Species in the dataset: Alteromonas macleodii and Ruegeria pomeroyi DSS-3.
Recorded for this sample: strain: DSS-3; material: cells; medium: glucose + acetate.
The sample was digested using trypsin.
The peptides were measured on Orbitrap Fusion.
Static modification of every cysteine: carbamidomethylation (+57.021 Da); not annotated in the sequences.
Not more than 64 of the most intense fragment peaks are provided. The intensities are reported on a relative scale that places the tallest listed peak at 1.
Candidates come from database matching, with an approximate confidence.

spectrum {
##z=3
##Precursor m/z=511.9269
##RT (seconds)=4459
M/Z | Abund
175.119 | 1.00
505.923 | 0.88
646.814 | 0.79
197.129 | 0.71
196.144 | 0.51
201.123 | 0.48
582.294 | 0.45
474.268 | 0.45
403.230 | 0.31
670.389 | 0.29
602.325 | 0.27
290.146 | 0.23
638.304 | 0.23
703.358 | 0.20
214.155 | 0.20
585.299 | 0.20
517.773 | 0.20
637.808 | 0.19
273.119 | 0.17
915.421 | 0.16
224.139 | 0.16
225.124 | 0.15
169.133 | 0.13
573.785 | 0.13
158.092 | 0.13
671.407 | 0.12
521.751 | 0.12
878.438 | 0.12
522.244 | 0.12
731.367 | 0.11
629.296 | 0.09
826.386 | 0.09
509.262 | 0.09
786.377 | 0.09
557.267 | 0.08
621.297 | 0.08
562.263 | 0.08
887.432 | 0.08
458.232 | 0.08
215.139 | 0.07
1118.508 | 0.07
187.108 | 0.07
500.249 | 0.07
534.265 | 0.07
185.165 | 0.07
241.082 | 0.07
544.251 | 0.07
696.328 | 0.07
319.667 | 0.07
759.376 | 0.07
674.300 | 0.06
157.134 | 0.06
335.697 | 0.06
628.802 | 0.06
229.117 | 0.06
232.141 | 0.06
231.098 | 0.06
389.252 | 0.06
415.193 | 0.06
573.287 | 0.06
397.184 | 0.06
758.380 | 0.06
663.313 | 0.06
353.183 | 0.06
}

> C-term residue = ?
R, arginine.

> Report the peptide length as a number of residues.
The peptide is 12 residues long.

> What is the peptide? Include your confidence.
QLEERFEQAIDR, confident, 99%

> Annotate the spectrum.
175.119 = y1+ +R, 290.146 = y2+ +D, 403.230 = y3+ +I, 474.268 = y4+ +A, 602.325 = y5+ +Q, 731.367 = y6+ +E, 878.438 = y7+ +F, 517.773 = y8++ +R, 582.294 = y9++ +E, 646.814 = y10++ +E, 703.358 = y11++ +L, 158.092 = y1-NH3+, 273.119 = y2-NH3+, 585.299 = y5-NH3+, 509.262 = y8-NH3++, 573.287 = y9-H2O++, 573.785 = y9-NH3++, 637.808 = y10-H2O++, 638.304 = y10-NH3++, 224.139 = b2-H2O+, 225.124 = b2-NH3+, 353.183 = b3-H2O+, 319.667 = b5-H2O++, 786.377 = b6-NH3+, 915.421 = b7-NH3+, 521.751 = b8-H2O++, 522.244 = b8-NH3++, 557.267 = b9-H2O++, 214.155 = a2+, 505.923 = precursor-H2O+++, 201.123 = internal ID-CO, 229.117 = internal ID, 397.184 = internal EER-H2O, 415.193 = internal EER, 562.263 = internal EERF

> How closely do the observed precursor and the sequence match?
theoretical_mz=511.9267; error=+0.4 ppm.

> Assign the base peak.
Identity of m/z 175.119: y1+ - the last residue (R), charge 1+.